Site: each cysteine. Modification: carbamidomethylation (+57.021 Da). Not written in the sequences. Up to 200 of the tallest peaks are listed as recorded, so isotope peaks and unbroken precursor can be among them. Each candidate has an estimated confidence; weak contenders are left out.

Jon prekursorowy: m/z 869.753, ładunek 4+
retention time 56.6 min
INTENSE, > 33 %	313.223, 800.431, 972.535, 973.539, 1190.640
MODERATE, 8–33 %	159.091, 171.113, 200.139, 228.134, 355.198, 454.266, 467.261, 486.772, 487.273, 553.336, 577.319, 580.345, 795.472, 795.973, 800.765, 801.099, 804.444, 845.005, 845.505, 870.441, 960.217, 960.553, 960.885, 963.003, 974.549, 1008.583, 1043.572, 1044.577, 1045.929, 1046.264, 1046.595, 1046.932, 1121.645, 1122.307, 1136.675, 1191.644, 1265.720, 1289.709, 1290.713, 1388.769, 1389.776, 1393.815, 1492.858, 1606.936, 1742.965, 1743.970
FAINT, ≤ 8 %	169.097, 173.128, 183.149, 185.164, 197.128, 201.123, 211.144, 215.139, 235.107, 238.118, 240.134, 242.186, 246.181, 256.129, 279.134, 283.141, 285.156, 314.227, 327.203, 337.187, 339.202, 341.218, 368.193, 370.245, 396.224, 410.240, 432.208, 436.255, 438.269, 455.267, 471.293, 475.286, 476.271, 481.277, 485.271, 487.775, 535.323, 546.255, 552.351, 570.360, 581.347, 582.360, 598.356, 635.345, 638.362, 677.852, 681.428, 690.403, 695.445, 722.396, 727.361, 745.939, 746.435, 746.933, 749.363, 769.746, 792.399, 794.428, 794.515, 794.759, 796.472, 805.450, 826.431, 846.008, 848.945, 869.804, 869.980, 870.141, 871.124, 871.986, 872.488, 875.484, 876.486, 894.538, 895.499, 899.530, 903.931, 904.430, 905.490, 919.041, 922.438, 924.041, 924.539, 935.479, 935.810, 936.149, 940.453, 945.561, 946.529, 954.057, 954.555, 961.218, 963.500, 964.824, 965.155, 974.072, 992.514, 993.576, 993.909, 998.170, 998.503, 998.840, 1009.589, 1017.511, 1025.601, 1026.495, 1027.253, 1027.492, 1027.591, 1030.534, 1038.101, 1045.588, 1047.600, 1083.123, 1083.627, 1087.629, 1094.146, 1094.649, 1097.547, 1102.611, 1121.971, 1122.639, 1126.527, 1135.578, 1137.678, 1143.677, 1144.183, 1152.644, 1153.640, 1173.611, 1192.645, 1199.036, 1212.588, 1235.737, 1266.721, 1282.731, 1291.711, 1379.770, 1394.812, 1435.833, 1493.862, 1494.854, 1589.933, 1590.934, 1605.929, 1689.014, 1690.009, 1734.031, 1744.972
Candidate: IGGIGTVPVGRVETGVLKPGTVVVFAPANITTEVK, probability 0.99
Theoretical neutral mass: 3474.9814 Da
Bonds covered: 19 of 34
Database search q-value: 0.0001
Protein match: Elongation factor 1-alpha 1 (eEF1alpha1, P08736)
Protein positions: 256-290
Organism: Drosophila melanogaster
Residues whose order the peaks leave open: G5-V7, P8-V16, P19-V22, T32-E33, V34-K35
Peak annotations: 246.181 y2, 476.271 y4, 577.319 y5, 690.403 y6, 804.444 y7, 875.484 y8, 972.535 y9, 486.772 y9++, 1043.572 y10, 1190.640 y11, 1289.709 y12, 1388.769 y13, 1742.965 y17, 871.986 y17++, 960.217 y28+++, 1121.645 y34+++, 171.113 b2, 228.134 b3, 341.218 b4, 598.356 b7, 1492.858 b16, 1605.929 b17, 1734.031 b18, 1094.146 b23++, 1143.677 b24++, 1173.611 y11-NH3, 481.277 b6-H2O, 580.345 b7-H2O, 200.139 a3, 313.223 a4, 570.360 a7, 169.097 int AP, 173.128 int TV-CO, 197.128 int VP, 201.123 int TV, 215.139 int IT, 238.118 int PGT-H2O, 240.134 int APA, 242.186 int LK, 256.129 int PGT, 283.141 int PAN, 285.156 int GGIG, 355.198 int GTVP, 396.224 int PANI, 454.266 int PGTVV, 553.336 int PGTVVV, 638.362 int PVGRVE, 314.227 a4 iso1, 455.267 int PGTVV iso1, 487.273 y9++ iso1, 487.775 y9++ iso2, 581.347 b7-H2O iso1, 805.450 y7 iso1, 872.488 y17++ iso1, 876.486 y8 iso1, 960.553 y28+++ iso1, 960.885 y28+++ iso2, 961.218 y28+++ iso3, 973.539 y9 iso1, 974.549 y9 iso2, 1044.577 y10 iso1, 1045.588 y10 iso2, 1094.649 b23++ iso1, 1121.971 y34+++ iso1, 1122.307 y34+++ iso2, 1122.639 y34+++ iso3, 1144.183 b24++ iso1, 1191.644 y11 iso1, 1192.645 y11 iso2, 1290.713 y12 iso1, 1291.711 y12 iso2, 1389.776 y13 iso1, 1493.862 b16 iso1, 1494.854 b16 iso2, 1606.936 b17 iso1, 1743.970 y17 iso1, 1744.972 y17 iso2

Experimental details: Source organism: Drosophila melanogaster. Recorded for this sample: material: ovary; genotype: transgenic Zucchini-TurboID; treatment: bait: Zucchini-TurboID; extract: streptavidin-enriched biotinylated peptides. The proteins had been digested by trypsin. MS2 spectra: HCD, acquired on Orbitrap Eclipse.